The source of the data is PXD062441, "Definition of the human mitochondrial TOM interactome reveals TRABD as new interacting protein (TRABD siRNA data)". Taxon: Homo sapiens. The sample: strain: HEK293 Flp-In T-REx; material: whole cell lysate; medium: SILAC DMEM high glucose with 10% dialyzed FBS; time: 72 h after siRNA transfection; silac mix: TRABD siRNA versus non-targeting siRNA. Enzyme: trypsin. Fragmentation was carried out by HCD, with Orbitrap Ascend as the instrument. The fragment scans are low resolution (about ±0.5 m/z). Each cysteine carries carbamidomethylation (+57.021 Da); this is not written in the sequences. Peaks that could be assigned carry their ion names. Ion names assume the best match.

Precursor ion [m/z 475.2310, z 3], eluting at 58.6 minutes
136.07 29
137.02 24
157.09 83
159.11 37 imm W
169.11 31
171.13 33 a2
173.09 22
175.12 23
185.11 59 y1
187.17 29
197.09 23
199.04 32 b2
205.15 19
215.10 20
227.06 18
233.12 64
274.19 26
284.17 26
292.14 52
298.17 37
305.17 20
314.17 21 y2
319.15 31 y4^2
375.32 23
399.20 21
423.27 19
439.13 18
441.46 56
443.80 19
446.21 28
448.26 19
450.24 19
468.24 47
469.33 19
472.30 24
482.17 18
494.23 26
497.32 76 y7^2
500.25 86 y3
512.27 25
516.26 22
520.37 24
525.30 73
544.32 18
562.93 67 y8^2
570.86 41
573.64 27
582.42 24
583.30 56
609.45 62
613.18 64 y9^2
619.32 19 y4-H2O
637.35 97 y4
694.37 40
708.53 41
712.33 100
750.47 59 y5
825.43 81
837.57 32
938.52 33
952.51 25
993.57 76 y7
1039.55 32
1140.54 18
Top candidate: TPTMGWLHWER[+10.0083]
Reliability: high, 99%
Runners-up: nothing close
PTMs: a heavy SILAC label on R11
Chemical formula: C59[13C]6H92N14[15N]4O16S
Calculated mass: 1422.6742 Da
Error: -2.1 ppm
Intensity explained: 31%
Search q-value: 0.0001
Residues the ladder does not order: T1-P2, G5-W6